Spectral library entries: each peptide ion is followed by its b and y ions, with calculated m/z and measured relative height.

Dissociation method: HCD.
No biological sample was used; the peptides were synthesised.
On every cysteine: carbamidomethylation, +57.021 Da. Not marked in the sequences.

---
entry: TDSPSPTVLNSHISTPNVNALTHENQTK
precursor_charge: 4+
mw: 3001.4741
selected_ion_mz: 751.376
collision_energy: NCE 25
peak_list:
  - [900.463, 100, "y25^3"]
  - [839.102, 89, "y23^3"]
  - [929.474, 61, "y26^3"]
  - [868.112, 39, "y24^3"]
  - [217.082, 33, "b2"]
  - [304.114, 18, "b3"]
  - [827.413, 13, "y15^2"]
  - [733.373, 13, "y13^2"]
  - [857.411, 8, "y7"]
  - [883.955, 8, "y16^2"]
  - [740.045, 7, "y20^3"]
  - [967.816, 7, "y27^3"]
  - [783.897, 6, "y14^2"]
  - [806.751, 6, "y22^3"]
  - [952.485, 6, "y17^2"]
  - [1258.149, 5, "y23^2"]
  - [702.351, 3, "y19^3"]
  - [1053.022, 2, "y19^2"]
  - [1155.575, 2, "y10"]
  - [773.068, 2, "y21^3"]
  - [488.199, 2, "b5"]
  - [664.336, 2, "y18^3"]
  - [485.751, 2, "y8^2"]

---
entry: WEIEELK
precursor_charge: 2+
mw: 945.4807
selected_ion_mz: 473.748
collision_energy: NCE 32
peak_list:
  - [631.366, 100, "y5"]
  - [760.409, 94, "y6"]
  - [260.197, 87, "y2"]
  - [518.282, 45, "y4"]
  - [147.113, 45, "y1"]
  - [316.129, 36, "b2"]
  - [389.239, 26, "y3"]
  - [429.213, 4, "b3"]
  - [558.256, 3, "b4"]
  - [687.298, 2, "b5"]

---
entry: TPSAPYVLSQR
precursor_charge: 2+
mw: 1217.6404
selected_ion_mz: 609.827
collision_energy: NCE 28
peak_list:
  - [862.478, 100, "y7"]
  - [431.743, 29, "y7^2"]
  - [559.304, 28, "y10^2"]
  - [357.177, 21, "b4"]
  - [199.108, 20, "b2"]
  - [1020.547, 18, "y9"]
  - [933.515, 15, "y8"]
  - [175.119, 12, "y1"]
  - [765.425, 9, "y6"]
  - [467.261, 8, "y8^2"]
  - [829.445, 6, "b8"]
  - [716.361, 6, "b7"]
  - [286.140, 5, "b3"]
  - [503.294, 4, "y4"]
  - [602.362, 4, "y5"]
  - [390.210, 4, "y3"]

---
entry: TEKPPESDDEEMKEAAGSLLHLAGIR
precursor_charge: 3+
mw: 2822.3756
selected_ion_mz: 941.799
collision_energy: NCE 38
peak_list:
  - [1036.626, 100, "y10"]
  - [1178.700, 90, "y12"]
  - [666.405, 89, "y6"]
  - [1307.743, 81, "y13"]
  - [1107.663, 78, "y11"]
  - [175.119, 63, "y1"]
  - [1233.102, 52, "y23^2"]
  - [529.346, 51, "y5"]
  - [416.262, 50, "y4"]
  - [779.489, 45, "y7"]
  - [345.224, 30, "y3"]
  - [979.605, 29, "y9"]
  - [1184.576, 29, "y22^2"]
  - [1435.838, 27, "y14"]
  - [231.098, 24, "b2"]
  - [892.573, 22, "y8"]
  - [456.245, 13, "b4"]
  - [1566.878, 13, "y15"]
  - [718.423, 11, "y14^2"]
  - [333.706, 11, "y6^2"]
  - [1695.921, 7, "y16"]
  - [553.298, 7, "b5"]
  - [500.217, 6, "b9^2"]
  - [359.193, 5, "b3"]

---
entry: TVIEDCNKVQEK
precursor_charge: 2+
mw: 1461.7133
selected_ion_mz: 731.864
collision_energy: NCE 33
peak_list:
  - [201.123, 100, "b2"]
  - [631.806, 92, "y10^2"]
  - [1149.521, 48, "y9"]
  - [1262.604, 46, "y10"]
  - [1020.478, 35, "y8"]
  - [575.264, 23, "y9^2"]
  - [905.451, 19, "y7"]
  - [510.743, 16, "y8^2"]
  - [276.155, 16, "y2"]
  - [314.207, 15, "b3"]
  - [503.282, 15, "y4"]
  - [404.214, 15, "y3"]
  - [147.113, 13, "y1"]
  - [681.340, 10, "y11^2"]
  - [1059.514, 10, "b9"]
  - [631.377, 7, "y5"]
  - [453.229, 5, "y7^2"]
  - [1187.573, 4, "b10"]
  - [443.250, 4, "b4"]
  - [558.277, 3, "b5"]
  - [1316.615, 3, "b11"]
  - [960.445, 3, "b8"]
  - [718.308, 1, "b6"]
  - [832.351, 1, "b7"]
  - [530.261, 1, "b9^2"]

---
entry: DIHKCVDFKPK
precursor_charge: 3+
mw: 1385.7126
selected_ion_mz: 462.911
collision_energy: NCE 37
peak_list:
  - [244.166, 100, "y2"]
  - [366.177, 17, "b3"]
  - [147.113, 16, "y1"]
  - [519.329, 12, "y4"]
  - [372.261, 11, "y3"]
  - [634.356, 10, "y5"]
  - [260.168, 8, "y4^2"]
  - [579.808, 7, "y9^2"]
  - [893.455, 6, "y7"]
  - [494.272, 6, "b4"]
  - [511.279, 4, "y8^2"]
  - [654.303, 4, "b5"]
  - [229.118, 4, "b2"]
  - [327.655, 4, "b5^2"]
  - [733.424, 3, "y6"]
  - [317.682, 2, "y5^2"]
  - [1021.550, 2, "y8"]
  - [868.398, 2, "b7"]
  - [434.703, 2, "b7^2"]
  - [377.189, 2, "b6^2"]
  - [753.371, 2, "b6"]
  - [447.231, 1, "y7^2"]
  - [1015.467, 1, "b8"]
  - [508.237, 1, "b8^2"]
  - [247.640, 1, "b4^2"]
  - [572.284, 1, "b9^2"]

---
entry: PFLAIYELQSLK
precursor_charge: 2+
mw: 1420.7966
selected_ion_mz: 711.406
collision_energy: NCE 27
peak_list:
  - [880.477, 100, "y7"]
  - [245.128, 92, "b2"]
  - [429.250, 79, "b4"]
  - [358.213, 75, "b3"]
  - [1064.599, 71, "y9"]
  - [1177.683, 51, "y10"]
  - [993.562, 39, "y8"]
  - [542.334, 27, "b5"]
  - [147.113, 25, "y1"]
  - [717.414, 22, "y6"]
  - [475.287, 17, "y4"]
  - [359.211, 13, "y6^2"]

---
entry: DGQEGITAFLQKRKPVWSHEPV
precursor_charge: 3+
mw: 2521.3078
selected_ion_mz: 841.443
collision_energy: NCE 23
peak_list:
  - [215.139, 100, "y2"]
  - [1154.595, 84, "b20^2"]
  - [1047.086, 31, "y18^2"]
  - [962.034, 30, "y16^2"]
  - [1111.608, 21, "y19^2"]
  - [911.510, 9, "y15^2"]
  - [301.114, 9, "b3"]
  - [430.157, 8, "b4"]
  - [1018.576, 7, "y17^2"]
  - [875.991, 7, "y14^2"]
  - [1090.074, 6, "b19^2"]
  - [600.262, 4, "b6"]
  - [487.178, 4, "b5"]
  - [786.928, 3, "b14^2"]
  - [118.086, 3, "y1"]
  - [173.056, 2, "b2"]

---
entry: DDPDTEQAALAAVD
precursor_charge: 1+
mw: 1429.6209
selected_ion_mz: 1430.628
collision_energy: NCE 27
peak_list:
  - [943.364, 100, "b9"]
  - [1056.448, 92, "b10"]
  - [1127.485, 89, "b11"]
  - [1198.522, 72, "b12"]
  - [872.327, 56, "b8"]
  - [1297.591, 31, "b13"]
  - [801.290, 13, "b7"]
  - [673.231, 10, "b6"]

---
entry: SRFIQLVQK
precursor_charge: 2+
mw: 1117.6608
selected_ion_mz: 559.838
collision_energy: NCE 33
peak_list:
  - [844.504, 100, "b7"]
  - [745.436, 99, "b6"]
  - [632.352, 62, "b5"]
  - [147.113, 36, "y1"]
  - [972.562, 35, "b8"]
  - [275.171, 26, "y2"]
  - [316.679, 26, "b5^2"]
  - [504.293, 20, "b4"]
  - [373.221, 13, "b6^2"]
  - [374.240, 11, "y3"]
  - [244.140, 5, "b2"]
  - [875.535, 5, "y7"]
  - [422.756, 4, "b7^2"]
  - [487.324, 4, "y4"]
  - [391.209, 3, "b3"]
  - [615.382, 2, "y5"]